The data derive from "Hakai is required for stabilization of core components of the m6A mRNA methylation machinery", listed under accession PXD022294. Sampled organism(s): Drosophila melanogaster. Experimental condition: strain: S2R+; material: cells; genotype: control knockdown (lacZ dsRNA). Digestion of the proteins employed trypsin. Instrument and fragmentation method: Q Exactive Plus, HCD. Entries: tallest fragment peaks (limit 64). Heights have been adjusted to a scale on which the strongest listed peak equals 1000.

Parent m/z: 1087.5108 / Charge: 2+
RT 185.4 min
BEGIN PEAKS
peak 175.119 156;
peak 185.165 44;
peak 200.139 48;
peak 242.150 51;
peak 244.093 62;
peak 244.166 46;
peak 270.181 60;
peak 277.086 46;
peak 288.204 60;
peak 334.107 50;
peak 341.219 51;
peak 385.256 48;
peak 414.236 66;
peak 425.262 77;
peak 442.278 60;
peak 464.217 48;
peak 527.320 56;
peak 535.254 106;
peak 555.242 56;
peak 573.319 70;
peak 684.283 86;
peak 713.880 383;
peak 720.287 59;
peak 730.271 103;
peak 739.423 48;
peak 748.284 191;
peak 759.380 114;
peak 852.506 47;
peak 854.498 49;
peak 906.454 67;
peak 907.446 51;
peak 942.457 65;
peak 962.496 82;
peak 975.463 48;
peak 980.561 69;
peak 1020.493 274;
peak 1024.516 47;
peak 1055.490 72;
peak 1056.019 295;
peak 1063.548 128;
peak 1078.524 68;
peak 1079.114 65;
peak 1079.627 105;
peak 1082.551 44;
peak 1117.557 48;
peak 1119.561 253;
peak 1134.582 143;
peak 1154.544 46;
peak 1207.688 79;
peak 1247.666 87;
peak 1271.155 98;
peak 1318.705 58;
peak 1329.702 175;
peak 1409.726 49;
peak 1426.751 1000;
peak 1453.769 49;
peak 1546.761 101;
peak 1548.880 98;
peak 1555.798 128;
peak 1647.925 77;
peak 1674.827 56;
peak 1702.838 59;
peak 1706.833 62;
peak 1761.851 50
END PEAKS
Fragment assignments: y1+ 175.119, internal GEG 244.093, internal EM[Oxidation] 277.086, y2+ 288.204, internal GEM[Oxidation] 334.107, y3+ 385.256, y4+ 442.278, b6-CH4SO+ 555.242, y5+ 573.319, b7-CH4SO+ 684.283, y13++ 713.880, a7+ 720.287, b7-H2O+ 730.271, b7+ 748.284, y7+ 759.380, y8+ 906.454, y9+ 1020.493, y10+ 1119.561, b11+ 1154.544, y12+ 1329.702, y13-NH3+ 1409.726, y13+ 1426.751, y14+ 1555.798, y15+ 1702.838
Peptide candidates: {"VGEGEM[Oxidation]EPPIVNFGEMGPIR": "90%"}
Modifications: oxidation on M6
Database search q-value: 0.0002
Species: Drosophila melanogaster
Neutral mass: 2173.007 Da